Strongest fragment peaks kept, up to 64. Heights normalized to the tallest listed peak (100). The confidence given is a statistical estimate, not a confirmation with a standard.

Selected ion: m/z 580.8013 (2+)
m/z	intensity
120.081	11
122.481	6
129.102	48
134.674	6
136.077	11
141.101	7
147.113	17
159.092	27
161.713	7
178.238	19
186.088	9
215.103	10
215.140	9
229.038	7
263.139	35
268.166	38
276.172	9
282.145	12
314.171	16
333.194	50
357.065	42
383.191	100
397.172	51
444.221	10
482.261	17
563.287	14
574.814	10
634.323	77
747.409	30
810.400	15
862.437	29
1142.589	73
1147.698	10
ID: QGLDLTAEWK [99%]
Modified residues: none
Chemical formula: C52H81N13O17
Calculated mass: 1159.5873 Da
Mass error: +0.6 ppm
Share of listed intensity explained: 45%
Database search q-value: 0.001
Neutral mass: 1159.588 Da
Peak identities:
129.102: y1-H2O
147.113: y1
159.092: immonium W
186.088: b2
282.145: b3-NH3
333.194: y2
397.172: b4-NH3
444.221: y3-H2O
634.323: y5
747.409: y6
810.400: b8-H2O
862.437: y7

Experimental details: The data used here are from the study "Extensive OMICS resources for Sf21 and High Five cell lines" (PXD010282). The study covers Spodoptera frugiperda and Trichoplusia ni. Conditions of this sample: strain: High Five; material: cells; extract: tryptic peptides, high pH reversed-phase prefractionated; method: MaxQuant Andromeda peak list, HCD FTMS. Digested with trypsin. Fragment peaks have been charge-reduced to 1+ wherever their charge could be determined.